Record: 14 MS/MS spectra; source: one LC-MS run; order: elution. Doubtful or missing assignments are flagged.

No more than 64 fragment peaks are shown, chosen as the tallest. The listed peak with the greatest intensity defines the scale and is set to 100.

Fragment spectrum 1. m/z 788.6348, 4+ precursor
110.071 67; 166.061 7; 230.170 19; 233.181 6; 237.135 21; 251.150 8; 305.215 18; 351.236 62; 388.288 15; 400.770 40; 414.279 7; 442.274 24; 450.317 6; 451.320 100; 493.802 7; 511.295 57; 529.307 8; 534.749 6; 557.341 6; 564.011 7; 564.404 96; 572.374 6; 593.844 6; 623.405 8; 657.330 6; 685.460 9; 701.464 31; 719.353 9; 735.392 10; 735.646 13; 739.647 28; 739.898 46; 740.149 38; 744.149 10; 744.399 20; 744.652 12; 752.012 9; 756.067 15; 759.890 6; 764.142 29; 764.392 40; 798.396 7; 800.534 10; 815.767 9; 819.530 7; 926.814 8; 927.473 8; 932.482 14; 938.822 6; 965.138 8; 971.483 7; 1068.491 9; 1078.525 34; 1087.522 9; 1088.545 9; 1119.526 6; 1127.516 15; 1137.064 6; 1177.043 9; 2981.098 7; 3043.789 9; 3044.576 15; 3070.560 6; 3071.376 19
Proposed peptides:
1. [+304.2071]-HS[+79.9663]PTEDDES[+79.9663]AK[+304.2071]AEADVHLK[+304.2071], about even
2. [+304.2071]-HSPT[+79.9663]EDDES[+79.9663]AK[+304.2071]AEADVHLK[+304.2071], about even
Protein match: Microtubule-associated protein 1B (Map1b, P14873)
Identified fragments, assuming the first: 451.320: y1, 564.404: y2, 701.464: y3, 351.236: y3²⁺, 800.534: y4, 400.770: y4²⁺, 493.802: y6²⁺, 593.844: y8²⁺, 564.011: y10³⁺, 442.274: b1, 511.295: b2-H3PO4, 1068.491: b7-H3PO4, 534.749: b7-H3PO4²⁺, 1127.516: b15-H3PO4²⁺, 1177.043: b16-H3PO4²⁺, 414.279: a1, 764.142: parent-H3PO4⁴⁺, 237.135: VH internal, 251.150: HL internal, 110.071: imm H, 305.215: cleaved tag, 764.392: parent-H3PO4⁴⁺ M+1

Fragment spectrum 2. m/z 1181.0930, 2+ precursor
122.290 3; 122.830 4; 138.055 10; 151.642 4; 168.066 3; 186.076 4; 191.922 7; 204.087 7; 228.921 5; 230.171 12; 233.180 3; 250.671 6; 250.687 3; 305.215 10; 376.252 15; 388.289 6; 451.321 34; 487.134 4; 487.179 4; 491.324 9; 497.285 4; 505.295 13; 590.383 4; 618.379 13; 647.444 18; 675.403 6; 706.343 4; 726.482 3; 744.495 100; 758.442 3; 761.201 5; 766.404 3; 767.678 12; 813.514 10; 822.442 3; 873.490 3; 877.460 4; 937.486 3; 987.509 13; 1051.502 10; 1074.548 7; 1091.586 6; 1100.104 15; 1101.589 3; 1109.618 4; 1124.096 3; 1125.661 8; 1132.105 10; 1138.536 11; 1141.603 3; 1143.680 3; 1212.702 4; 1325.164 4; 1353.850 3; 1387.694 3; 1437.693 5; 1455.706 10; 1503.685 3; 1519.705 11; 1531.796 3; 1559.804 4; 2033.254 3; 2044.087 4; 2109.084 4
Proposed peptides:
1. [+304.2071]-AELGM[+15.9949]NDSPSQS[+79.9663]PPVK[+304.2071], highly likely
Modified residues: a TMTpro tag on the N-terminus, oxidation on M5, phosphorylation on S12 and a TMTpro tag on K16
Chemical formula: C85[13C]14H164N21[15N]4O36PS
Order not fixed by the main ion series: N6-D7, P9-S12, P14-V15
Identified fragments: 451.321: y1, 647.444: y3, 744.495: y4, 376.252: b1, 505.295: b2, 618.379: b3, 675.403: b4, 822.442: b5, 1051.502: b7, 1138.536: b8, 726.482: y4-H2O, 813.514: y5-H3PO4, 1125.661: y8-H3PO4, 1212.702: y9-H3PO4, 758.442: b5-CH4SO, 987.509: b7-CH4SO, 1074.548: b8-CH4SO, 1519.705: b12-H3PO4, 590.383: a3, 1132.105: parent-H3PO4²⁺, 305.215: cleaved tag

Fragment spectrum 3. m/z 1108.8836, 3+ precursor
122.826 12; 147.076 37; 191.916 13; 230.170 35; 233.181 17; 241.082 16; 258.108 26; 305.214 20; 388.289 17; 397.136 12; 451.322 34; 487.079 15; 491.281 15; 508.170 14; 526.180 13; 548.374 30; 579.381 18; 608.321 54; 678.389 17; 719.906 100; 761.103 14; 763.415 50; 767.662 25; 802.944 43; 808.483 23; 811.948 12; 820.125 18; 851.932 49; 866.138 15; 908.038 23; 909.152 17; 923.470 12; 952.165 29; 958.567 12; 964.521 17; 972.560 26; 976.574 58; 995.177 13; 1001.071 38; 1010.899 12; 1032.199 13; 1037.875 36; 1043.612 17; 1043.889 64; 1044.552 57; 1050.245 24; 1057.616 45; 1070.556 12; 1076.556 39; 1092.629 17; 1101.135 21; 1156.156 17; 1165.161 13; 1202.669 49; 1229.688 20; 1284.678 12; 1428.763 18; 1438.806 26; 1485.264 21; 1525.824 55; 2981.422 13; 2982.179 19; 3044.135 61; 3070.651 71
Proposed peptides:
1. [+304.2071]-T[+79.9663]SNSVEK[+304.2071]TPS[+79.9663]PPEPEPAGTAQK[+304.2071], less likely
2. [+304.2071]-TSNS[+79.9663]VEK[+304.2071]TPS[+79.9663]PPEPEPAGTAQK[+304.2071], less likely
3. [+304.2071]-TS[+79.9663]NSVEK[+304.2071]TPS[+79.9663]PPEPEPAGTAQK[+304.2071], less likely
4. [+304.2071]-TS[+79.9663]NS[+79.9663]VEK[+304.2071]TPSPPEPEPAGTAQK[+304.2071], less likely
Identified fragments, assuming the first: 451.322: y1, 579.381: y2, 808.483: y5, 976.574: y7, 1202.669: y9, 1428.763: y11, 1525.824: y12, 763.415: y12²⁺, 958.567: y7-H2O, 305.214: cleaved tag

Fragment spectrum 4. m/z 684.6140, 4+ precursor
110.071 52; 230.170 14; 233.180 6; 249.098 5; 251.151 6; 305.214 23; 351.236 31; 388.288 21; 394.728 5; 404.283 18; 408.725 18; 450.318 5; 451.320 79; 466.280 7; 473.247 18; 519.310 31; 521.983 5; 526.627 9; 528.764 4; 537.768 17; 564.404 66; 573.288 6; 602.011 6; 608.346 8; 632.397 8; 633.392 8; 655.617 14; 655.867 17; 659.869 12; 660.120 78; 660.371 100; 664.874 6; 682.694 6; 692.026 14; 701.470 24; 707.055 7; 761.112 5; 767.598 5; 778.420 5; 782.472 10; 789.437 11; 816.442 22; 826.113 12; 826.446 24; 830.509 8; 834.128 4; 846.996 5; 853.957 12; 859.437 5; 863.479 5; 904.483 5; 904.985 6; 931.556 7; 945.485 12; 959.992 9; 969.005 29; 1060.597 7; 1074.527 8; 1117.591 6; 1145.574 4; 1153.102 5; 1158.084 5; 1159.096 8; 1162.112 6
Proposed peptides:
1. [+304.2071]-VDLS[+79.9663]DEEAK[+304.2071]ETEHLK[+304.2071], almost certain
Modified residues: a TMTpro tag on the N-terminus, phosphorylation on S4, a TMTpro tag on K9 and a TMTpro tag on K15
Chemical formula: C97[13C]21H195N22[15N]6O42P
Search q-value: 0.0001
Protein match: DNA polymerase delta subunit 3 (Pold3, Q9EQ28)
Order not fixed by the main ion series: S4-E6, A8-K9
Identified fragments: 451.320: y1, 564.404: y2, 701.470: y3, 351.236: y3²⁺, 830.509: y4, 931.556: y5, 466.280: y5²⁺, 1060.597: y6, 782.472: y8²⁺, 521.983: y8³⁺, 846.996: y9²⁺, 404.283: b1, 519.310: b2, 632.397: b3, 1117.591: y14-H3PO4²⁺, 816.442: b5-H3PO4, 945.485: b6-H3PO4, 1074.527: b7-H3PO4, 1145.574: b8-H3PO4, 789.437: b9-H3PO4²⁺, 853.957: b10-H3PO4²⁺, 904.483: b11-H3PO4²⁺, 969.005: b12-H3PO4²⁺, 660.120: parent-H3PO4⁴⁺, 251.151: HL internal, 633.392: EAK[+304.2071] internal, 110.071: imm H, 305.214: cleaved tag, 660.371: parent-H3PO4⁴⁺ M+1, 904.985: b11-H3PO4²⁺ M+1

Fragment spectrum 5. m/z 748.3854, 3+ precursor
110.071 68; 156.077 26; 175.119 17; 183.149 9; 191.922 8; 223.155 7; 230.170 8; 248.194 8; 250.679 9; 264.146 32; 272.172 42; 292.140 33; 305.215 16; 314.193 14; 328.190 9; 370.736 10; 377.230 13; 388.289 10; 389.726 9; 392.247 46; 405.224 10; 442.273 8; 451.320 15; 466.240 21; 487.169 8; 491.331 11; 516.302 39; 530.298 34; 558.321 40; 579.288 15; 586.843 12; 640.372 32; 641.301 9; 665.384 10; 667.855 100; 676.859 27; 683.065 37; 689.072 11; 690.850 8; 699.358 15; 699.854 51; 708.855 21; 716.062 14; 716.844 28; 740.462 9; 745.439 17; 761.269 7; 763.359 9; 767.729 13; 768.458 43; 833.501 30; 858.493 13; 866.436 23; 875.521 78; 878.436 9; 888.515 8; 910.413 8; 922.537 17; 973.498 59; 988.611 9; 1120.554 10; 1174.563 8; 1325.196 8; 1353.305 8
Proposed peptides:
1. [+304.2071]-SPS[+79.9663]PLPGHIPIPARS[+79.9663]PR, almost certain
Modified residues: a TMTpro tag on the N-terminus, phosphorylation on S3 and phosphorylation on S15
Chemical formula: C88[13C]7H158N26[15N]2O30P2
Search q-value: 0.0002
Protein match: Microtubule-associated serine/threonine-protein kinase 3 (Mast3, Q3U214)
Order not fixed by the main ion series: P2-L5, P6-H8, P10-I11, P12-S15
Identified fragments: 175.119: y1, 272.172: y2, 763.359: y6, 973.498: y8, 392.247: b1, 866.436: b5, 579.288: b8²⁺, 665.384: y6-H3PO4, 875.521: y8-H3PO4, 988.611: y9-H3PO4, 640.372: y12-H3PO4²⁺, 745.439: y14-H3PO4²⁺, 558.321: b3-H3PO4, 768.458: b5-H3PO4, 922.537: b7-H3PO4, 530.298: b8-H3PO4²⁺, 586.843: b9-H3PO4²⁺, 292.140: PGH internal, 405.224: LPGH internal, 110.071: imm H, 305.215: cleaved tag

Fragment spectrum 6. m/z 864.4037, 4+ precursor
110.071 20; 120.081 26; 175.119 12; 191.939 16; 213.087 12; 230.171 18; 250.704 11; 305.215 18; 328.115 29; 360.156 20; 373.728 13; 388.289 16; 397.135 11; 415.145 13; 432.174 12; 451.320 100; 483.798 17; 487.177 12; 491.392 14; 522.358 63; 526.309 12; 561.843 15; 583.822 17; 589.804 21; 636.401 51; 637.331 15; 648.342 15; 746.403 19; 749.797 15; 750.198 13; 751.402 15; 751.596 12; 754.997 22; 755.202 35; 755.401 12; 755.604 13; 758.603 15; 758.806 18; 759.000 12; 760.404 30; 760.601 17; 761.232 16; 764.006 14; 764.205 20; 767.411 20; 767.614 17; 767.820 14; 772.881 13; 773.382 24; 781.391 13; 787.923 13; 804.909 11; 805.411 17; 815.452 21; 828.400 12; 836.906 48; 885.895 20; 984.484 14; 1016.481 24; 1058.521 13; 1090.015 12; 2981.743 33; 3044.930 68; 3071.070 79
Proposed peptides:
1. [+304.2071]-M[+15.9949]GQAGS[+79.9663]TISNSHAQPFDFPDDSQNAK[+304.2071], about even
2. [+304.2071]-M[+15.9949]GQAGST[+79.9663]ISNSHAQPFDFPDDSQNAK[+304.2071], less likely
3. [+304.2071]-M[+15.9949]GQAGSTIS[+79.9663]NSHAQPFDFPDDSQNAK[+304.2071], less likely
4. [+304.2071]-M[+15.9949]GQAGSTISNS[+79.9663]HAQPFDFPDDSQNAK[+304.2071], less likely
Protein match: Gap junction alpha-1 protein (Gja1, P23242)
Identified fragments, assuming the first: 451.320: y1, 522.358: y2, 636.401: y3, 589.804: y8²⁺, 751.596: y25⁴⁺, 637.331: b3, 885.895: b14²⁺, 772.881: b13-H3PO4²⁺, 836.906: b14-H3PO4²⁺, 1016.481: b17-H3PO4²⁺, 1090.015: b18-H3PO4²⁺, 328.115: PDD internal, 360.156: PFD internal, 415.145: PDDS internal, 110.071: imm H, 120.081: imm F, 305.215: cleaved tag, 773.382: b13-H3PO4²⁺ M+1

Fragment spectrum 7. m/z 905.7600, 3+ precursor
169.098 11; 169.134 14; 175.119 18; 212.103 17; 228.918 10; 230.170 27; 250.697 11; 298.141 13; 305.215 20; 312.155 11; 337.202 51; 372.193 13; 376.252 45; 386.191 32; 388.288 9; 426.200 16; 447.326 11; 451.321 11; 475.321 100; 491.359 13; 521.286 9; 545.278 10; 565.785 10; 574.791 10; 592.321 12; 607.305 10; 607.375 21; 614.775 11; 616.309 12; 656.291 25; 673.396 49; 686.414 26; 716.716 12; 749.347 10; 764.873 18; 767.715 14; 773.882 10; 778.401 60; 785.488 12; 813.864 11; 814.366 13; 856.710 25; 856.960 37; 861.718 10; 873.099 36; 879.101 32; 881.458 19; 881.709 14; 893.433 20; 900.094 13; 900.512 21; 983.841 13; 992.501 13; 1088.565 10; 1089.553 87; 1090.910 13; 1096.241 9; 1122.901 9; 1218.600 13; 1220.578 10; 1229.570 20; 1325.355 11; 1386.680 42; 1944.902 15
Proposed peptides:
1. [+304.2071]-ERT[+79.9663]PC[+57.0215]AETPAEPVDWAFAQR, almost certain
Modified residues: a TMTpro tag on the N-terminus, phosphorylation on T3 and carbamidomethylation on C5
Chemical formula: C109[13C]7H177N30[15N]2O39PS
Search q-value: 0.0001
Protein match: Kinesin-like protein KIF1A (Kif1a, P33173)
Order not fixed by the main ion series: E1-T3, P4-E7, P9-A10, F17-Q19
Identified fragments: 175.119: y1, 521.286: y4, 592.321: y5, 778.401: y6, 893.433: y7, 992.501: y8, 1089.553: y9, 545.278: y9²⁺, 1218.600: y10, 1386.680: y12, 1944.902: y17, 386.191: b3²⁺, 614.775: b7²⁺, 749.347: b10²⁺, 813.864: b11²⁺, 673.396: b3-H3PO4, 337.202: b3-H3PO4²⁺, 426.200: b4-NH3²⁺, 565.785: b7-H3PO4²⁺, 616.309: b8-H3PO4²⁺, 656.291: b8-H2O²⁺, 764.873: b11-H3PO4²⁺, 873.099: parent-H3PO4³⁺, 900.094: parent-NH3³⁺, 169.098: PA internal, 298.141: PAE internal, 312.155: PVD internal, 305.215: cleaved tag, 814.366: b11²⁺ M+1

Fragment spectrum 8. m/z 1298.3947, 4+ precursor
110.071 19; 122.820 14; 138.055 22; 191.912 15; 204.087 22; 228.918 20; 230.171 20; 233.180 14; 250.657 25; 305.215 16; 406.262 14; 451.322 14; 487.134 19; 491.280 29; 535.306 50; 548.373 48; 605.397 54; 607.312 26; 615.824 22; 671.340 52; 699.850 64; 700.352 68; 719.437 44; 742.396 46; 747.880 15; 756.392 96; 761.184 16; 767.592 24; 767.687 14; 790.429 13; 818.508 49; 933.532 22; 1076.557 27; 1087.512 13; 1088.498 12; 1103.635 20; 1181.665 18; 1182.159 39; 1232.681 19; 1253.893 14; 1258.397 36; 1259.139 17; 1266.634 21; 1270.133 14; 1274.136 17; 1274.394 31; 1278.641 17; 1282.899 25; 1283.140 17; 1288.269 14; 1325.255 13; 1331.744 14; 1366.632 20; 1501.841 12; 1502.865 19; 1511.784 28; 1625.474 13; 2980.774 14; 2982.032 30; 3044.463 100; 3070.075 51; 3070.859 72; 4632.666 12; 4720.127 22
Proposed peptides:
1. [+304.2071]-TEPGTATNHQGLPSM[+15.9949]DSEVLEM[+15.9949]S[+79.9663]PEK[+304.2071]SDGIVEGIDVNGPK[+304.2071], highly likely
Modified residues: a TMTpro tag on the N-terminus, oxidation on M15, oxidation on M22, phosphorylation on S23, a TMTpro tag on K26 and a TMTpro tag on K40
Chemical formula: C198[13C]21H357N50[15N]6O81PS2
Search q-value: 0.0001
Protein match: UBX domain-containing protein 7 (Ubxn7, Q6P5G6)
Order not fixed by the main ion series: P3-T5, A6-N8, P13-E18, V19-S23, P24-D28, G29-I30, G33-I34
Identified fragments: 451.322: y1, 548.373: y2, 605.397: y3, 719.437: y4, 818.508: y5, 933.532: y6, 1103.635: y8, 1232.681: y9, 1331.744: y10, 1501.841: y12, 1181.665: y17²⁺, 406.262: b1, 535.306: b2, 790.429: b5, 1076.557: b8, 607.312: b9²⁺, 671.340: b10²⁺, 699.850: b11²⁺, 1511.784: b12, 756.392: b12²⁺, 1087.512: b18²⁺, 747.880: b12-NH3²⁺, 110.071: imm H, 305.215: cleaved tag, 700.352: b11²⁺ M+1, 1182.159: y17²⁺ M+1

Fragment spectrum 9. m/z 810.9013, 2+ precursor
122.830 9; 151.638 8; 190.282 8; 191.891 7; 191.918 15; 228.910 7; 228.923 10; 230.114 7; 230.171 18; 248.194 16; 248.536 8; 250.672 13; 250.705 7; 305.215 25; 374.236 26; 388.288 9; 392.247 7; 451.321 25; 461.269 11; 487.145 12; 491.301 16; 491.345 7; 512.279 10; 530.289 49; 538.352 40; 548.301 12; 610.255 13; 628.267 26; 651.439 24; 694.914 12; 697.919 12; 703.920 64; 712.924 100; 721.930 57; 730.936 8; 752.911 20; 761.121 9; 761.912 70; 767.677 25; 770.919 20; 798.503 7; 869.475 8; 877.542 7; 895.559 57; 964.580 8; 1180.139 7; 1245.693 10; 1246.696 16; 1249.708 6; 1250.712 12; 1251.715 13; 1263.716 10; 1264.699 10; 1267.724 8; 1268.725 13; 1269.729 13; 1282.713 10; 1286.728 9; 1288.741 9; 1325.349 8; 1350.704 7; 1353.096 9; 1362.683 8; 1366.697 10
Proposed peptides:
1. [+304.2071]-SS[+79.9663]S[+79.9663]PFLSK[+304.2071], highly likely
2. [+304.2071]-S[+79.9663]SS[+79.9663]PFLSK[+304.2071], less likely
Modified residues: a TMTpro tag on the N-terminus, phosphorylation on S2, phosphorylation on S3 and a TMTpro tag on K8
Chemical formula: C54[13C]14H113N11[15N]4O25P2
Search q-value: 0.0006
Protein match: Cyclin-dependent kinase 12 (Cdk12, Q14AX6)
Order not fixed by the main ion series: none
Identified fragments, assuming the first: 451.321: y1, 538.352: y2, 651.439: y3, 798.503: y4, 895.559: y5, 392.247: b1, 877.542: y5-H2O, 964.580: y6-H3PO4, 461.269: b2-H3PO4, 628.267: b3-H3PO4, 761.912: parent-H3PO4²⁺, 305.215: cleaved tag

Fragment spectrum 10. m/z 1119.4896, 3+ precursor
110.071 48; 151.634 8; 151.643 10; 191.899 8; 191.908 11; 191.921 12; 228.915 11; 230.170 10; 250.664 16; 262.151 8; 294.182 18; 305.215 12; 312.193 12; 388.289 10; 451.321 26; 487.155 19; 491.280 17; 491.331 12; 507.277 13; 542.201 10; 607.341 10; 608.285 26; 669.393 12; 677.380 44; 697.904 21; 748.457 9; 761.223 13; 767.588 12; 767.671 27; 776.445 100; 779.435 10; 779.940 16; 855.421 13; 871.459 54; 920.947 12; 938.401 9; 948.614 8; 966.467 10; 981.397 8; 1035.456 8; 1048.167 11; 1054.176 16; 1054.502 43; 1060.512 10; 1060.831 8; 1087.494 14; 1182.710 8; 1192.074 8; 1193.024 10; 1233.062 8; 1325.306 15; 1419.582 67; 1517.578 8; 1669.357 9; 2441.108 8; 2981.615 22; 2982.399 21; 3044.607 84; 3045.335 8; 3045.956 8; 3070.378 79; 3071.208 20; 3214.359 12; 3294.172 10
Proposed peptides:
1. [+304.2071]-SDVAVPLTLHGYS[+79.9663]DPGS[+79.9663]EESGADC[+57.0215]SVSR, highly likely
2. [+304.2071]-SDVAVPLTLHGYS[+79.9663]DPGSEES[+79.9663]GADC[+57.0215]SVSR, less likely
Modified residues: a TMTpro tag on the N-terminus, phosphorylation on S13, phosphorylation on S17 and carbamidomethylation on C24
Chemical formula: C127[13C]7H213N35[15N]2O57P2S
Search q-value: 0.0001
Protein match: MAP6 domain-containing protein 1 (Map6d1, Q14BB9)
Order not fixed by the main ion series: S1-D2, V3-A4, P6-H10, S13-E19, S20-D23, C24-V26, S27-R28
Identified fragments, assuming the first: 262.151: y2, 608.285: y5, 938.401: y9, 507.277: b2, 677.380: b4, 776.445: b5, 669.393: b10²⁺, 697.904: b11²⁺, 779.435: b12²⁺, 1419.582: y14-H3PO4, 1182.710: b9-H2O, 871.459: b14-H3PO4²⁺, 1233.062: b21-H3PO4²⁺, 748.457: a5, 294.182: PLT-H2O internal, 312.193: PLT internal, 110.071: imm H, 305.215: cleaved tag, 779.940: b12²⁺ M+1

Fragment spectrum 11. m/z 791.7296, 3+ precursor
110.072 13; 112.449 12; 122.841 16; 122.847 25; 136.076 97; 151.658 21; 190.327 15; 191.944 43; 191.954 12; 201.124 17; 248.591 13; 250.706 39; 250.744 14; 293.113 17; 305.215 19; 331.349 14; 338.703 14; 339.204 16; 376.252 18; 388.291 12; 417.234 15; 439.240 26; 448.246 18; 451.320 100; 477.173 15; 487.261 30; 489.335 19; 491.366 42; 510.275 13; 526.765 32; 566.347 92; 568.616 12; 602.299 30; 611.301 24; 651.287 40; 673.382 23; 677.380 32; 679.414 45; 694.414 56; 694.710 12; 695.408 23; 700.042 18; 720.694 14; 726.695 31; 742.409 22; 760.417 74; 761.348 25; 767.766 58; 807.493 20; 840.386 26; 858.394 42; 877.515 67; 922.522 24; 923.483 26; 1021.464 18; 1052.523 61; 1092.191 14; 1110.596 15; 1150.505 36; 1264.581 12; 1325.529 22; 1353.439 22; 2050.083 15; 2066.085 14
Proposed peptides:
1. [+304.2071]-ALS[+79.9663]DSYELSTDLQDK[+304.2071], highly likely
2. [+304.2071]-ALSDS[+79.9663]YELSTDLQDK[+304.2071], less likely
Modified residues: a TMTpro tag on the N-terminus, phosphorylation on S3 and a TMTpro tag on K15
Chemical formula: C87[13C]14H164N19[15N]4O39P
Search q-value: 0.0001
Protein match: IQ motif and SEC7 domain-containing protein 2 (Iqsec2, Q5DU25)
Order not fixed by the main ion series: S3-S5, S9-T10
Identified fragments, assuming the first: 451.320: y1, 566.347: y2, 694.414: y3, 807.493: y4, 922.522: y5, 1110.596: y7, 376.252: b1, 489.335: b2, 858.394: b5, 1021.464: b6, 1150.505: b7, 677.380: y3-NH3, 338.703: y3-H2O²⁺, 673.382: b4-H3PO4, 760.417: b5-H3PO4, 840.386: b5-H2O, 923.483: b6-H3PO4, 1052.523: b7-H3PO4, 201.124: LS internal, 293.113: YE internal, 136.076: imm Y, 305.215: cleaved tag

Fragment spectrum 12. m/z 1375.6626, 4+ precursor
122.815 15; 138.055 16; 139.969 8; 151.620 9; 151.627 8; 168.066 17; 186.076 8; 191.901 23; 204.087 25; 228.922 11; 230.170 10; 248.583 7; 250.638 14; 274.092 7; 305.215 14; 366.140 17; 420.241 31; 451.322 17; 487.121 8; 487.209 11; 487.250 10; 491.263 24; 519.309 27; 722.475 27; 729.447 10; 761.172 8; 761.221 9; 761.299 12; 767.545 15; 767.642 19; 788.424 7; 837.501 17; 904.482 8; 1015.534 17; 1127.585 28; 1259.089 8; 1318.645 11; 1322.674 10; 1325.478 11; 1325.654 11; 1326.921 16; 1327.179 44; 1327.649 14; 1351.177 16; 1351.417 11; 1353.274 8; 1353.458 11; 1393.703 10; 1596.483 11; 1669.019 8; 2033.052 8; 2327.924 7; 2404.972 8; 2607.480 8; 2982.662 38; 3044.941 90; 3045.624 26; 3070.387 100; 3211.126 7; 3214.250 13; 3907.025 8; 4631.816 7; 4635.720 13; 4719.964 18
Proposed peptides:
1. [+304.2071]-DVPLGPEDPK[+304.2071]EEDGSFDYS[+79.9663]DEDNK[+304.2071]PLQGSQTS[+79.9663]LDGTIK[+304.2071], less likely
2. [+304.2071]-DVPLGPEDPK[+304.2071]EEDGSFDYSDEDNK[+304.2071]PLQGS[+79.9663]QTS[+79.9663]LDGTIK[+304.2071], less likely
3. [+304.2071]-DVPLGPEDPK[+304.2071]EEDGS[+79.9663]FDYSDEDNK[+304.2071]PLQGSQTS[+79.9663]LDGTIK[+304.2071], less likely
4. [+304.2071]-DVPLGPEDPK[+304.2071]EEDGSFDYS[+79.9663]DEDNK[+304.2071]PLQGS[+79.9663]QTSLDGTIK[+304.2071], less likely
Identified fragments, assuming the first: 451.322: y1, 722.475: y4, 837.501: y5, 420.241: b1, 519.309: b2, 729.447: b4, 1127.585: b8, 1015.534: b13²⁺, 1351.177: parent-H3PO4⁴⁺, 305.215: cleaved tag, 1351.417: parent-H3PO4⁴⁺ M+1

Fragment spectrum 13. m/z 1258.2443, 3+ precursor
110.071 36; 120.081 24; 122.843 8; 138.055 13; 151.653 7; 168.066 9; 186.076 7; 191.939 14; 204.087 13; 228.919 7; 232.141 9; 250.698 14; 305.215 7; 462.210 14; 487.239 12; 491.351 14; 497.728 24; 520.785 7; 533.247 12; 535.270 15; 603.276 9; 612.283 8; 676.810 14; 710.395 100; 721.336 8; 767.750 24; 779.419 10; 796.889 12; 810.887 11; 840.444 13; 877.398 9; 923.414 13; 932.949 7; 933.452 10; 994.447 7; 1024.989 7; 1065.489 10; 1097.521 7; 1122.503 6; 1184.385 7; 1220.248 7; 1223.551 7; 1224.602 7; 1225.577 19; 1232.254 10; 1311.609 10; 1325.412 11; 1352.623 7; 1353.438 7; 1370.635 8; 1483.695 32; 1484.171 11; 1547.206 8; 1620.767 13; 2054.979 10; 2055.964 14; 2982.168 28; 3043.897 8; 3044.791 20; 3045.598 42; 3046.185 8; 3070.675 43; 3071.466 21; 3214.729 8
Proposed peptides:
1. [+304.2071]-DDGEMAAAGTFLHPFPSESVSAC[+57.0215]VDS[+79.9663]PPAAAAGR, almost certain
Modified residues: a TMTpro tag on the N-terminus, carbamidomethylation on C23 and phosphorylation on S26
Chemical formula: C152[13C]7H244N41[15N]2O57PS2
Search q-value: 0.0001
Protein match: Single stranded DNA binding protein 4 (Ssbp4, A0A1B0GRX5)
Order not fixed by the main ion series: D1-D2, G3-E4, M5-A6, P14-F15, P16-S17, E18-D25, P27-A32, G33-R34
Identified fragments: 232.141: y2, 710.395: y8, 877.398: y9, 535.270: b2, 721.336: b4, 923.414: b6, 994.447: b7, 1065.489: b8, 1122.503: b9, 1223.551: b10, 1370.635: b11, 1483.695: b12, 1620.767: b13, 810.887: b13²⁺, 932.949: b15²⁺, 1024.989: b17²⁺, 779.419: y9-H3PO4, 1311.609: y14-H3PO4, 2054.979: y21-H3PO4, 1352.623: b11-H2O, 1225.577: parent-H3PO4³⁺, 110.071: imm H, 120.081: imm F, 305.215: cleaved tag, 933.452: b15²⁺ M+1

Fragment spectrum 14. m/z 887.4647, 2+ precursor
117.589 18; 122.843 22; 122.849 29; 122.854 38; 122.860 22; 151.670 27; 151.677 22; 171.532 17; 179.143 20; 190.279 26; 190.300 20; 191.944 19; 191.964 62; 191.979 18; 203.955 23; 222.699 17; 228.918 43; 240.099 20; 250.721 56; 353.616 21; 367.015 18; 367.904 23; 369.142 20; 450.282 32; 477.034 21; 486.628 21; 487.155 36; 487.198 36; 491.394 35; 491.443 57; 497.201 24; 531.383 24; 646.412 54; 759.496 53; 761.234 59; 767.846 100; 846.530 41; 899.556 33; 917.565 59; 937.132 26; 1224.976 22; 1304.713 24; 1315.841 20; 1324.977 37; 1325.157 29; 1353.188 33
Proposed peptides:
1. [+304.2071]-LLDISASS[+79.9663]TEQIL, about even
2. [+304.2071]-LLDISASST[+79.9663]EQIL, less likely
3. [+304.2071]-LLDISAS[+79.9663]STEQIL, less likely
Protein match: Mitochondrial import inner membrane translocase subunit TIM44 (Timm44, O35857)
Identified fragments, assuming the first: 531.383: b2, 646.412: b3, 759.496: b4, 846.530: b5, 917.565: b6, 899.556: b6-H2O

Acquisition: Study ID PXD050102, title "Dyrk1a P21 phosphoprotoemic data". Source organism: Mus musculus. The study characterises knock-in mice carrying a human autism-linked Dyrk1a frameshift mutation (I48K) and tests whether early chronic lithium treatment rescues their phenotypes. Whole-brain phospho-proteomes were compared between wild-type and mutant mice, vehicle- or lithium-treated, at postnatal day 21. Only two fraction runs are deposited, so each run likely holds several conditions. Conditions of this sample: material: whole brain; time: postnatal day 21; extract: phosphopeptide immunoaffinity enrichment. Enzymatic digestion was performed using trypsin. Note that the data were acquired on Orbitrap Fusion with HCD fragmentation.